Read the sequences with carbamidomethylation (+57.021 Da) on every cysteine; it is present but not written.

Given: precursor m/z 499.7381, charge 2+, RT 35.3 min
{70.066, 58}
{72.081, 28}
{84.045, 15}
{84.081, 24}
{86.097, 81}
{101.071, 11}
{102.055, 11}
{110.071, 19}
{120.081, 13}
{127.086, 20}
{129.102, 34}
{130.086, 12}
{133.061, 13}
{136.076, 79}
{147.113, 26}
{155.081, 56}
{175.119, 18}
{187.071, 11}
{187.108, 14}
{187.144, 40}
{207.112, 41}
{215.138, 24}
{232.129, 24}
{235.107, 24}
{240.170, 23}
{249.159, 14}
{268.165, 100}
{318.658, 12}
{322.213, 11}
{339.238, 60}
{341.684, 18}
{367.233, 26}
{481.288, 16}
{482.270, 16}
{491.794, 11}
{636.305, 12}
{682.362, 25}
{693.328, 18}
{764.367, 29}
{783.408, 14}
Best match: YAAGPSYGGR, probability 75%
Neutral mass: 997.462 Da
Labelled peaks: imm. P 70.066, imm. Y 136.076, y1 175.119, a2 207.112, b2 235.107, y6++ 318.658, y6 636.305, y7 693.328, y8 764.367

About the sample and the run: In terms of species, the sample is from Mus musculus. The sample: strain: Pkd1 flox/flox; Pax8rtTA; TetOCre; material: primary kidney cell culture; extract: anti-Anks3 immunoprecipitate, 75 kDa gel band. The digest was prepared with trypsin. Acquired on Q Exactive Plus.